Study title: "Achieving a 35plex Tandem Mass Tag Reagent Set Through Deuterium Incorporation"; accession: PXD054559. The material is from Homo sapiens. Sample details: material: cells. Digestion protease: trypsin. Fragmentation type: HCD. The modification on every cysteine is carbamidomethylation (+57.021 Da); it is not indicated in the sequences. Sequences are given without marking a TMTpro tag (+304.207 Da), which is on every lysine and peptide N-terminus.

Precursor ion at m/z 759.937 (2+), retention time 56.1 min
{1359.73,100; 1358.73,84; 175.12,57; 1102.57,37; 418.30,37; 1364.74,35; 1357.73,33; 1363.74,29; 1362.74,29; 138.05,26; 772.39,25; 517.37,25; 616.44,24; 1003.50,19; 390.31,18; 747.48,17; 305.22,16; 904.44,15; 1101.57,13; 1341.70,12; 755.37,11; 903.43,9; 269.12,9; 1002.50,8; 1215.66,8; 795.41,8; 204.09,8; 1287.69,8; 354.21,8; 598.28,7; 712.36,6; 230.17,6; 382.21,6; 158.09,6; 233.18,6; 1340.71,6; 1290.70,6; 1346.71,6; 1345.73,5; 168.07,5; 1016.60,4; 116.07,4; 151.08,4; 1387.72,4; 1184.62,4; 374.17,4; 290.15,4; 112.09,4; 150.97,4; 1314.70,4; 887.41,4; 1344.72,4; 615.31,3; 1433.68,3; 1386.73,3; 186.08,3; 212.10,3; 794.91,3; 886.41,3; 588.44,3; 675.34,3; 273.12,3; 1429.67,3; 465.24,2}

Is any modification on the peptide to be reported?
No, nothing to report.

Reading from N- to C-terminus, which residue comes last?
That is arginine (R).

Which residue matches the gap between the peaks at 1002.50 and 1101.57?
The difference is 99.07, which corresponds to valine (V), residue mass 99.07.

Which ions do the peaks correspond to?
175.12: y1
290.15: y2
675.34: y7
772.39: y8
903.43: y9
1002.50: y10
1101.57: y11
418.30: b1
517.37: b2
616.44: b3
747.48: b4
158.09: y1-NH3
273.12: y2-NH3
374.17: y3-NH3
755.37: y8-NH3
886.41: y9-NH3
390.31: a1
588.44: a3
212.10: PGG internal
269.12: PGGG internal
382.21: PGGGI internal
112.09: immonium R-NH3
305.22: intact tag

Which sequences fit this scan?
IVVMPGGGITDR
How sure: near certain